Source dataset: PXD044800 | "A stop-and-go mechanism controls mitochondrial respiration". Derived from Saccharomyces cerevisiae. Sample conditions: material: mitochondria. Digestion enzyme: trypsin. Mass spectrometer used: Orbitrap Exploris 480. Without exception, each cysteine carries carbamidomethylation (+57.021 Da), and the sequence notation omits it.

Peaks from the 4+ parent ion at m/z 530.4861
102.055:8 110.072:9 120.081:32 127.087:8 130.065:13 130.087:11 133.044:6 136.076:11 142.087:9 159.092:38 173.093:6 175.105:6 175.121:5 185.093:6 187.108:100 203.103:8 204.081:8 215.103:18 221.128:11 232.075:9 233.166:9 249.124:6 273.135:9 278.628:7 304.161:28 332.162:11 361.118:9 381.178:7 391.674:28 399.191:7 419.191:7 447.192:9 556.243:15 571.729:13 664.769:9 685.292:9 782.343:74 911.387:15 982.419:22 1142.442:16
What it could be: {"DVTTFLNWCAEPEHDER": 0.99}
Molecular formula: C91H131N25O32S
Monoisotopic mass: 2117.9113 Da
Mass error: +1.9 ppm
Intensity explained: 84%
Bonds covered: 11 of 16
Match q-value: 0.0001
Source protein: Cytochrome c1, heme protein, mitochondrial (CYT1, P07143)
Observed mass: 2117.915 Da
Order taken from the database: D1-V2, T3-N7
Fragment assignments: 102.055 = imm E | 110.072 = imm H | 120.081 = imm F | 133.044 = imm C(cam) | 159.092 = imm W | 175.121 = y1 | 185.093 = internal-TT-H2O | 187.108 = a2 | 203.103 = internal-TT | 204.081 = internal-CA-CO | 215.103 = b2 | 221.128 = internal-TF-CO | 232.075 = internal-CA | 249.124 = internal-TF | 278.628 = y4(2+) | 304.161 = y2 | 361.118 = internal-CAE | 391.674 = y6(2+) | 399.191 = b4-H2O | 419.191 = y3 | 447.192 = y7-H2O(2+) | 556.243 = y4 | 571.729 = y9(2+) | 664.769 = y10(2+) | 685.292 = y5 | 782.343 = y6 | 911.387 = y7 | 982.419 = y8 | 1142.442 = y9